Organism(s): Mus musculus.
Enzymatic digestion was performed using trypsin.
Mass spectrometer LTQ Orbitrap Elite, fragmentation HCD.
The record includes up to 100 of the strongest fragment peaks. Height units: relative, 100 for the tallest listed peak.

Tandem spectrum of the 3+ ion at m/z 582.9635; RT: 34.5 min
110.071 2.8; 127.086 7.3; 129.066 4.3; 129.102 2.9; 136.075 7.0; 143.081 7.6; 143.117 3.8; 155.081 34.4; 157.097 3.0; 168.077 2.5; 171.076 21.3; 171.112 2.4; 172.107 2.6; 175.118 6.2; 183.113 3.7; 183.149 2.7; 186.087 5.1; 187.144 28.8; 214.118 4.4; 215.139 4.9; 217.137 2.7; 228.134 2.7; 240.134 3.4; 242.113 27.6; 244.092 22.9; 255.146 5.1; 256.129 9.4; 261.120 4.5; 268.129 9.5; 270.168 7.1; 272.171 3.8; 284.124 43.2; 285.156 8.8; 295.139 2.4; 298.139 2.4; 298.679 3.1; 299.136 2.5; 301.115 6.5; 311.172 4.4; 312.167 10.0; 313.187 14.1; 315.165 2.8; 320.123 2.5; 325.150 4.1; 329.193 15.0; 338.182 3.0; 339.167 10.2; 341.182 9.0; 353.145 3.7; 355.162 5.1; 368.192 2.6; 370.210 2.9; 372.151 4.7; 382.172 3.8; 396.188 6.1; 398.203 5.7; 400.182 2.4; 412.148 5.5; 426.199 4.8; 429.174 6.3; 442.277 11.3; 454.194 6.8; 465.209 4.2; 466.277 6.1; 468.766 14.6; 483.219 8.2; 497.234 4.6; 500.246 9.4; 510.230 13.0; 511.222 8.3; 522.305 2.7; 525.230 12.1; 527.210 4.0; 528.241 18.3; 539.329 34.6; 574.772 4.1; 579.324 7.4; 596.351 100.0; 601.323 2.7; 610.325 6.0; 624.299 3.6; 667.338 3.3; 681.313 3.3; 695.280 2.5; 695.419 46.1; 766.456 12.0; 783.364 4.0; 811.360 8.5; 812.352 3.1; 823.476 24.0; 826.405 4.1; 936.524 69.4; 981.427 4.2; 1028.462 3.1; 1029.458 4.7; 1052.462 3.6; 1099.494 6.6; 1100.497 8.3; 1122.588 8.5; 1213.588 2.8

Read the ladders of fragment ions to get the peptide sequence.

Precursor m/z 582.9635, charge 3+, neutral mass 1745.869 Da.

In the y series, reading runs from the C-terminus and begins at water plus a proton (19.018):
y1 175.118: +156.100 = R
y2 272.171: +97.053 = P
y3 329.193: +57.022 = G
y4 442.277: +113.084 = L/I
y5 539.329: +97.052 = P
y6 596.351: +57.022 = G
y7 695.419: +99.068 = V
y8 766.456: +71.037 = A
y9 823.476: +57.020 = G
y10 936.524: +113.048 = P(+15.99)
y ion 1122.588: +186.064 = a gap, perhaps W, or A + D, or E + G
Mass difference, last y ion to MH+: 624.29 = unidentified residues

Reading the b ions from the N-terminus, with a proton (1.007) as the start:
b ion 129.066: +128.059 = a gap, perhaps Q, or A + G
b ion 244.092: +115.026 = D
b ion 372.151: +128.059 = Q
b ion 429.174: +57.023 = G
b ion 528.241: +99.067 = V
b ion 811.360: +283.119 = a gap, perhaps P + W
b ion 981.427: +170.067 = unidentified residues
b ion 1052.462: +71.035 = A

Between the cleavages of b 528.241 and y 1122.588, by the precursor mass: 97.05 = P

The steps fix <gap 128.059>DQGVP<gap 186.064>P(ox)GAVGPLGPR, where a mass stands for residues that they leave open. L is written for L/I.

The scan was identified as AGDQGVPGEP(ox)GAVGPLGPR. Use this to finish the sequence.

AG accounts for the 128.059 gap (calc. 128.059).
GE accounts for the 186.064 gap (calc. 186.064).
The whole peptide comes to 1745.870 Da, against 1745.869 measured.

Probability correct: 90%
Explained peaks:
- 175.118: y1
- 272.171: y2
- 329.193: y3
- 442.277: y4
- 539.329: y5
- 270.168: y5^2
- 596.351: y6
- 298.679: y6^2
- 695.419: y7
- 766.456: y8
- 823.476: y9
- 936.524: y10
- 468.766: y10^2
- 1122.588: y12
- 610.325: y13^2
- 129.066: b2
- 244.092: b3
- 372.151: b4
- 429.174: b5
- 528.241: b6
- 811.360: b9
- 981.427: b11
- 1052.462: b12
- 255.146: y2-NH3
- 312.167: y3-NH3
- 522.305: y5-NH3
- 579.324: y6-NH3
- 601.323: y13-H2O^2
- 412.148: b5-NH3
- 510.230: b6-H2O
- 500.246: a6
- 783.364: a9
- 127.086: internal PG-CO
- 129.102: internal GV-CO
- 143.081: internal P(ox)G-CO
- 143.117: internal AV-CO
- 155.081: internal PG
- 157.097: internal GV
- 171.076: internal P(ox)G
- 171.112: internal AV
- 186.087: internal QG
- 228.134: internal GAV
- 242.113: internal P(ox)GA
- 284.124: internal PGE
- 285.156: internal QGV
- 301.115: internal GDQ
- 311.172: internal GVPG
- 341.182: internal P(ox)GAV
- 398.203: internal P(ox)GAVG
- 400.182: internal DQGV
- 454.194: internal PGEP(ox)G
- 525.230: internal PGEP(ox)GA